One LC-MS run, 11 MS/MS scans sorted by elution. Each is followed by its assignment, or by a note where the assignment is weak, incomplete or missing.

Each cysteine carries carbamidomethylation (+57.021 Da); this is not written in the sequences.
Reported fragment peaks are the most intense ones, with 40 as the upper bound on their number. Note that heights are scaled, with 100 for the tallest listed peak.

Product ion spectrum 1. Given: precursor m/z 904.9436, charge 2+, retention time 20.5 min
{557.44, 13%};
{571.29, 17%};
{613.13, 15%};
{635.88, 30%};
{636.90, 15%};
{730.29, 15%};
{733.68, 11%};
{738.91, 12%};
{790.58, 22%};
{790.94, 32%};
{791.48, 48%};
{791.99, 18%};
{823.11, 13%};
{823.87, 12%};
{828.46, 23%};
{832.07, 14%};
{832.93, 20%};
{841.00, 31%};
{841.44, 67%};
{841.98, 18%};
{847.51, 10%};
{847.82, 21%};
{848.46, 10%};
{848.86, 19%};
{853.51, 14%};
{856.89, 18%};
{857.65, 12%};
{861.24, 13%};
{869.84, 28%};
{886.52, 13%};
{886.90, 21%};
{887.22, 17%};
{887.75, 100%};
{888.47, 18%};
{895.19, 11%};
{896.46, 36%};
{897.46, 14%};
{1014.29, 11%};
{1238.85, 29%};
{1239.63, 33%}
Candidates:
1. KQGEKPQTETSQYER | tentative, 60%
Interpreted peaks: 841.00 y14++, 571.29 b5+

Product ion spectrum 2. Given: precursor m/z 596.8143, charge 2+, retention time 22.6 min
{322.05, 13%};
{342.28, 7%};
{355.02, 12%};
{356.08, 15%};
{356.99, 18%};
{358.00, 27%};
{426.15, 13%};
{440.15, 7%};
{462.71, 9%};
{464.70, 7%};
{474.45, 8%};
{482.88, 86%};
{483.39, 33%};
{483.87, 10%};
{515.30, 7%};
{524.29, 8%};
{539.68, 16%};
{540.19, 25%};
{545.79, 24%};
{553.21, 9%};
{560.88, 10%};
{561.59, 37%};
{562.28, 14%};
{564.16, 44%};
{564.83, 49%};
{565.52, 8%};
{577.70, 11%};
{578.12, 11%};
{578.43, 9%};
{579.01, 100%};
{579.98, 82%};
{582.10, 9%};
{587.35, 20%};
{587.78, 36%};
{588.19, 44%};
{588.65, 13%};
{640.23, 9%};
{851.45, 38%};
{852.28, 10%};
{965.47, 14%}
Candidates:
1. INNPNSLQHR | confident, 99%
Mods: none
Matched intensity: 23%
Cleavages seen: 4 of 9
Stretches of unproven order: P4-L7, Q8-R10
Interpreted peaks: 588.19 parent-H2O++, 851.45 y7+, 483.39 y8++, 540.19 y9++, 965.47 y8+, 426.15 y7++, 852.28 y7+ iso1, 640.23 b6+ or y5+, 553.21 b5+ or y4+, 474.45 y8-H2O++, 440.15 y3+, 342.28 b3+

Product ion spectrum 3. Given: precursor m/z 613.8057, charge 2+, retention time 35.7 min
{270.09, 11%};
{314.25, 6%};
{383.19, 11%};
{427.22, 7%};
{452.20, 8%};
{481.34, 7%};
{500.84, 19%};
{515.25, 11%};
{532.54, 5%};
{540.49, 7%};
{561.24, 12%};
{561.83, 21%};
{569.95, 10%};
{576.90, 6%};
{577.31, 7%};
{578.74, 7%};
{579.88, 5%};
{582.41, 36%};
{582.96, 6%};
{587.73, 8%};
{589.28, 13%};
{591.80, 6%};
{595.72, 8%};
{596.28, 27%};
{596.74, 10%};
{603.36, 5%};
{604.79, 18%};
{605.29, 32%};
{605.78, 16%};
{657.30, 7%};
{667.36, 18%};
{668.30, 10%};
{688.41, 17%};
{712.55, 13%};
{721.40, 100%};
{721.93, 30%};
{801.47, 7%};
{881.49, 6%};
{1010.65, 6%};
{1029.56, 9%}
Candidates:
1. SGGGSTLFSQASK | fairly confident, 90%
Mods: none
Matched intensity: 12%
Cleavages seen: 2 of 12
Stretches of unproven order: S1-S5, T6-L7, F8-K13
Interpreted peaks: 605.29 parent-H2O++, 667.36 y6+, 668.30 y6+ iso1, 881.49 y8+

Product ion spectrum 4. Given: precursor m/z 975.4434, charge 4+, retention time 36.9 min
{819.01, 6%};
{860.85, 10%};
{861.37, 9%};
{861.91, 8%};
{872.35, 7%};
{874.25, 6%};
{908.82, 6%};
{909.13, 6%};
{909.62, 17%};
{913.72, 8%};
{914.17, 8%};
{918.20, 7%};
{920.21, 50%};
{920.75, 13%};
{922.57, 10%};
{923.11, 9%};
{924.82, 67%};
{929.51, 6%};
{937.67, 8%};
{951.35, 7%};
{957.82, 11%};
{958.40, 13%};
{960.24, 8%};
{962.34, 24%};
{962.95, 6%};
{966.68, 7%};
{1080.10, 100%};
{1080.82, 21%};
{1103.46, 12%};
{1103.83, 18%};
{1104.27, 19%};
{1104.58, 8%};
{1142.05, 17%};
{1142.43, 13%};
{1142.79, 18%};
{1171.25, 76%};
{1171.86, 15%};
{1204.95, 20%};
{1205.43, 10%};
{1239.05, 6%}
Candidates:
1. VSTTSDAPTSDSVDTSIDKSTEGSSHASSEISGSSPQEK | tentative, 60%
Interpreted peaks: 1080.10 y32+++, 1171.25 y35+++, 929.51 b10-H2O+

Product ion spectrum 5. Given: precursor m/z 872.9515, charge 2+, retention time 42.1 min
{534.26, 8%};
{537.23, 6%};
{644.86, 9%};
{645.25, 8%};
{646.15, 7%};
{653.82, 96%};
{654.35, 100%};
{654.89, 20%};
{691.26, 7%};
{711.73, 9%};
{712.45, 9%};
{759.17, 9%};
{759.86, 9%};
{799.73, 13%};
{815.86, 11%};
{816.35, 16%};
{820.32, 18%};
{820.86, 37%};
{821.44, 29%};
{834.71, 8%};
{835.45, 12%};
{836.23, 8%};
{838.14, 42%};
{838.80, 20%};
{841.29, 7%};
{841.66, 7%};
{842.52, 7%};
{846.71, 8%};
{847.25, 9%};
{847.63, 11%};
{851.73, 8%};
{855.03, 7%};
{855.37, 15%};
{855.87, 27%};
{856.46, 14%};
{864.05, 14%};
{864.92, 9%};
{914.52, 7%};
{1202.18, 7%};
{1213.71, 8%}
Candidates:
1. [Gln->pyro-Glu]-QVIDPSTSTSQEIKTK | tentative, 60%
Interpreted peaks: 653.82 y12++, 816.35 y7-NH3+, 864.05 parent-H2O++

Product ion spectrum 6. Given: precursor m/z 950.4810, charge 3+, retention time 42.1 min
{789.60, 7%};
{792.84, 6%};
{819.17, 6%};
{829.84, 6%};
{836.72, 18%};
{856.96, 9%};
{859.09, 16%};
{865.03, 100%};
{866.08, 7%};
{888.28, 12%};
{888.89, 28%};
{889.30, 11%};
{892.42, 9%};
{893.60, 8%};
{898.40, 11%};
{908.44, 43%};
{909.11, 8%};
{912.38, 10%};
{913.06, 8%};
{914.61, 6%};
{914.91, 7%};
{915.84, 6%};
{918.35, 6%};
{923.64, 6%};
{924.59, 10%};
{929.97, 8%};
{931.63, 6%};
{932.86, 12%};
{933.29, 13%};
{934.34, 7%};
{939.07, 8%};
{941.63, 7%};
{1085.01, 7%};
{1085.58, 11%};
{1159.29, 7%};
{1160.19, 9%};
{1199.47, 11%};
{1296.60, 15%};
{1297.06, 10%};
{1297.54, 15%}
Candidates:
1. SVAPNLVHTDEREPAAFGPSLKPECK | tentative, 60%
Interpreted peaks: 865.03 y23+++, 908.44 y16++, 1296.60 y23++, 1085.01 y19++, 1159.29 b22++

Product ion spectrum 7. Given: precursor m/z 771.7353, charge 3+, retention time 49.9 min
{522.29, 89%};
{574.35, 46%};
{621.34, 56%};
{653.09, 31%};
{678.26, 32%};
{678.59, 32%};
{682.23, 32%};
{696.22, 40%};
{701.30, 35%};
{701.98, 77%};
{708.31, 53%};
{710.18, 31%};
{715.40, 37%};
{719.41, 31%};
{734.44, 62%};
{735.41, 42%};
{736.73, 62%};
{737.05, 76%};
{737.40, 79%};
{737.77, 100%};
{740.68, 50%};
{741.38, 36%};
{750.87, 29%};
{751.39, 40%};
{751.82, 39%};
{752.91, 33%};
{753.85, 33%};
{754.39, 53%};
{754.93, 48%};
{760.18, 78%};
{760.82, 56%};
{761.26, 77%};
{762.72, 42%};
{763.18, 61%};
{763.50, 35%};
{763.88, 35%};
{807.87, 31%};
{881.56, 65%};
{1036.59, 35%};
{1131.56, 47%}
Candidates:
1. QLDASGKPDSFTGKFLVPSYR | fairly confident, 90%
Mods: none
Matched intensity: 22%
Cleavages seen: 7 of 20
Species: Arabidopsis thaliana
Stretches of unproven order: Q1-L2, D3-K7, P8-D9, S10-K14, P18-R21
Interpreted peaks: 522.29 y4+, 881.56 y7+, 734.44 y6+, 621.34 y5+, 701.30 y12++, 1036.59 y19++, 653.09 b13++ or y18+++, 807.87 y14++, 750.87 y13-NH3++

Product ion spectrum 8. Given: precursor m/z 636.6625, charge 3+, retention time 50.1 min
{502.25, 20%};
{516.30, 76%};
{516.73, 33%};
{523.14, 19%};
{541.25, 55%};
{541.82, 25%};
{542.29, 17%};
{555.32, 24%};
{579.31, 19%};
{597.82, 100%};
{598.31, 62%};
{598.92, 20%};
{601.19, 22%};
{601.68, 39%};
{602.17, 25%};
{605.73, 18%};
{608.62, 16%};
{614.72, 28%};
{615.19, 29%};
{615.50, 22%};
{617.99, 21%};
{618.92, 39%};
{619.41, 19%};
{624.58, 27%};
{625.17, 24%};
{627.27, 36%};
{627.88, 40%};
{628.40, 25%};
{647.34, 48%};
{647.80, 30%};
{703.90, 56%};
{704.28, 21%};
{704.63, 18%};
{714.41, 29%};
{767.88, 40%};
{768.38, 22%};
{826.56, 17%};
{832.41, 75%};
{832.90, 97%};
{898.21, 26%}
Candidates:
1. LMEQLVYPNPAAYRDK | fairly confident, 90%
Mods: none
Matched intensity: 38%
Cleavages seen: 7 of 15
Stretches of unproven order: P8-K16
Interpreted peaks: 597.82 y10++, 832.90 y14++, 516.30 y9++, 703.90 y12++, 647.34 y11++, 767.88 y13++, 714.41 b6+, 615.19 b5+, 898.21 y15++, 502.25 b4+

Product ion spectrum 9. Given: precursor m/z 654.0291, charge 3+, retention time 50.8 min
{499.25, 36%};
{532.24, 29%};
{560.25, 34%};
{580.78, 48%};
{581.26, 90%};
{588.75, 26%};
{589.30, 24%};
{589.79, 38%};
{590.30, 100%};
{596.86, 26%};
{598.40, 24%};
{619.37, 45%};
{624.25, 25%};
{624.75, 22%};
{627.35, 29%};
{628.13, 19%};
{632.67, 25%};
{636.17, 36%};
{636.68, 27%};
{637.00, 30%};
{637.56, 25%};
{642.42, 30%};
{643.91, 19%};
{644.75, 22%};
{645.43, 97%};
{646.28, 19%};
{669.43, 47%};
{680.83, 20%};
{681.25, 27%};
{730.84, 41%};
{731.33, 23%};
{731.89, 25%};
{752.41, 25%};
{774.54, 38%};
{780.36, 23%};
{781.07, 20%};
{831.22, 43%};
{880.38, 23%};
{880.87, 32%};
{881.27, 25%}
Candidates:
1. ATVQEMKDKFIAVGLGPR | fairly confident, 90%
Mods: none
Matched intensity: 14%
Cleavages seen: 5 of 17
Stretches of unproven order: A1-Q4, E5-F10, G14-R18
Interpreted peaks: 669.43 y7+, 589.79 b10++, 499.25 y5+, 598.40 y6+, 731.33 b13++, 781.07 y14++

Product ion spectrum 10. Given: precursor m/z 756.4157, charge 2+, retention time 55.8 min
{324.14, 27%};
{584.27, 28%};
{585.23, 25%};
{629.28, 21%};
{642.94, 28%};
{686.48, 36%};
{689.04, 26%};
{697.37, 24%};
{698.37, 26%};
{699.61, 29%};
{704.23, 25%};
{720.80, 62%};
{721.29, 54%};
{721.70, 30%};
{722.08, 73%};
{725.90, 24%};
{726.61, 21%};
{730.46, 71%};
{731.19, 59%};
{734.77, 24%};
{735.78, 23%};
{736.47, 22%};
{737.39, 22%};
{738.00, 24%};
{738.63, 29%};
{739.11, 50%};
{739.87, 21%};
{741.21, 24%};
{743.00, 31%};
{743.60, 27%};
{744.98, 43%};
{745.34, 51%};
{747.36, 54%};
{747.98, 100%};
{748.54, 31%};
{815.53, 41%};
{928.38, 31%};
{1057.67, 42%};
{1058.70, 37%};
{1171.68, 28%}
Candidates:
1. HGFIEIETPILSR | fairly confident, 90%
Mods: none
Matched intensity: 17%
Cleavages seen: 4 of 12
Stretches of unproven order: H1-I4, T8-R13
Interpreted peaks: 747.36 parent-H2O++, 1057.67 y9+, 815.53 y7+, 686.48 y6+, 584.27 b5+, 324.14 b3-H2O+, 697.37 b6+

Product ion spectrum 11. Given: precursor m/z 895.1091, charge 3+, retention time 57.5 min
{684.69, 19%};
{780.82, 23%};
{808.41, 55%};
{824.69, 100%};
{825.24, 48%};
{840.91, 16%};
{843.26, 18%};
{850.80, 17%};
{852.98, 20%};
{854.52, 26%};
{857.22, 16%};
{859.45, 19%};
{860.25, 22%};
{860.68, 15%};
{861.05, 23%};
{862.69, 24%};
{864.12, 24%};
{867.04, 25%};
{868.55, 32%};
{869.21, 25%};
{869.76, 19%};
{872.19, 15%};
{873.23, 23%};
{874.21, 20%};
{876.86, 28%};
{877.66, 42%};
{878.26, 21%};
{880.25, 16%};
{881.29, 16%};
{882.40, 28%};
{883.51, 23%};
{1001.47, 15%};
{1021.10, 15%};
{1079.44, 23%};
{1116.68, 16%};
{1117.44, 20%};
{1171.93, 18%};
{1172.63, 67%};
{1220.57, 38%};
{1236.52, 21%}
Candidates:
1. VLKGEDVVQEIEEVDTDEHFQPK | fairly confident, 90%
Mods: none
Matched intensity: 23%
Cleavages seen: 5 of 22
Stretches of unproven order: V1-L2, G4-V14, T16-Q21, P22-K23
Interpreted peaks: 824.69 y21+++, 1220.57 b21++, 882.40 y7-H2O+, 1079.44 y18++ or b10-H2O+, 1171.93 y20++, 1116.68 y9+, 1001.47 y8+

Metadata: The sample derives from Arabidopsis thaliana. Conditions of this sample: strain: Col-0; material: seedlings; time: 12 days growth; extract: Strep-Tactin affinity purification of TST-AGO1 complexes. Proteolytic enzyme: trypsin. Mass spectrometer: Orbitrap Fusion. Fragmentation method: CID. Low-resolution MS/MS; allow 0.5 m/z on fragment masses.